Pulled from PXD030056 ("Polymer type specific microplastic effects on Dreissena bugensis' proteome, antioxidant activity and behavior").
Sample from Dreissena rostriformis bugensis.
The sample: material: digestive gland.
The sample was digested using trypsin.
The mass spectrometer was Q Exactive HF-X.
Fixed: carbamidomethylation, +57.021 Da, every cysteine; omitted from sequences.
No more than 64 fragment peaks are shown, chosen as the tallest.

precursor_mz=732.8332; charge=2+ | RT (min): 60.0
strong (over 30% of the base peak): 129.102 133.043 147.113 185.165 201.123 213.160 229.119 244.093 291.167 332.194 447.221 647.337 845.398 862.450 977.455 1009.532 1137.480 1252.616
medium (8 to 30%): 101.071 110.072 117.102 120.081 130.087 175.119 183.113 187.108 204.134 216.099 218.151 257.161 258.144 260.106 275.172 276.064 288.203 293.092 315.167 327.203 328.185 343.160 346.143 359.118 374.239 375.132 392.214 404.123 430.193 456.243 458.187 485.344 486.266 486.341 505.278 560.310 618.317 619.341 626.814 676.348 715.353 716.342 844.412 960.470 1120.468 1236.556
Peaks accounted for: 147.113 is y(1) +K | 218.151 is y(2) +A | 332.194 is y(3) +N | 447.221 is y(4) +D | 560.310 is y(5) +I | 647.337 is y(6) +S | 977.455 is y(9) +DQS | 1137.480 is y(10) +C | 1236.556 is y(11) +V | 229.119 is b(2) +LD | 328.185 is b(3) +V | 129.102 is y(1)-18 | 130.087 is y(1)-17 | 315.167 is y(3)-17 | 430.193 is y(4)-17 | 844.412 is y(8)-18 | 845.398 is y(8)-17 | 1120.468 is y(10)-17 | 201.123 is a(2) | 343.160 is internal-IDN | 375.132 is internal-DVC | 404.123 is internal-CDQ | 101.071 is imm. Q | 133.043 is imm. C(cam)
ID: LDVCDQSSIDNAK
Confidence in the match: 99%
Formula: C58H97N17O25S
Calculated mass: 1463.6562 Da
Error: -3.0 ppm
Explained intensity: 47%
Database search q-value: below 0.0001